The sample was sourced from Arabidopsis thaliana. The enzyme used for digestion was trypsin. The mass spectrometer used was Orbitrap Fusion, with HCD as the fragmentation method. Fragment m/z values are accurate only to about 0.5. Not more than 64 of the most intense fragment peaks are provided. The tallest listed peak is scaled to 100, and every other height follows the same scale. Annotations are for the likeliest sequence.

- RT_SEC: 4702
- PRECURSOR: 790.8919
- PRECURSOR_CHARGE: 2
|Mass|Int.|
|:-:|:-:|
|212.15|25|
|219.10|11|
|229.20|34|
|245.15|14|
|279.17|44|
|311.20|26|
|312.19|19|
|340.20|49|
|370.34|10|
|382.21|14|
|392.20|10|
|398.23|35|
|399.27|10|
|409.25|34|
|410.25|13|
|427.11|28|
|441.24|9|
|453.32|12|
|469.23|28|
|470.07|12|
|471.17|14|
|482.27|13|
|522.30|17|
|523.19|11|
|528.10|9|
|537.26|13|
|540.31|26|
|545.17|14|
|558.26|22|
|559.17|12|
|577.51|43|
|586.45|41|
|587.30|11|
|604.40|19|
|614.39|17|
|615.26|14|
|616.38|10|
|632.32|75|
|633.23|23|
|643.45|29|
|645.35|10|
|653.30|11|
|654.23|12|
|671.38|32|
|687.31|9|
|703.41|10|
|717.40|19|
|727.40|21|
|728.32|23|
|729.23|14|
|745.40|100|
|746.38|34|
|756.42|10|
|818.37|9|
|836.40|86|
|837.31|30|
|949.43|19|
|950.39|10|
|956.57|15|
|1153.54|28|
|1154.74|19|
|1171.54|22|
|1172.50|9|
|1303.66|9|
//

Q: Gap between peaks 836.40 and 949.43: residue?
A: Observed difference: 113.03. Matching residue: leucine or isoleucine (L/I). Residue mass: 113.08.

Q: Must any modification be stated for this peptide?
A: No, nothing to report.

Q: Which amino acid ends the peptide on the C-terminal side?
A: Phenylalanine [F].

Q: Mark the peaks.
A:
279.17: y2
410.25: y3
836.40: y8
949.43: y9
398.23: b4
469.23: b5
632.32: b6
745.40: b7
956.57: b10
1171.54: b12
392.20: y3-H2O
818.37: y8-H2O
614.39: b6-H2O
727.40: b7-H2O
728.32: b7-NH3
1153.54: b12-H2O
441.24: a5
604.40: a6
717.40: a7
399.27: b4 13C
633.23: b6 13C
729.23: b7-NH3 13C
746.38: b7 13C
837.31: y8 13C
950.39: y9 13C
1172.50: b12 13C

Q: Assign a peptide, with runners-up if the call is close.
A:
1. SPNVAYLPGGQSMLF (confidence 0.99)

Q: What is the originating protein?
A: Prohibitin-3, mitochondrial (PHB3, O04331), residues 259 to 273; it is shared, with other genes numbering 2.

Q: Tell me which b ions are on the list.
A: b4, b5, b6, b7, b10 and b12.

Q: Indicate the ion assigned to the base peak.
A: That peak, m/z 745.40, is b7: the first 7 residues (SPNVAYL), charge 1+.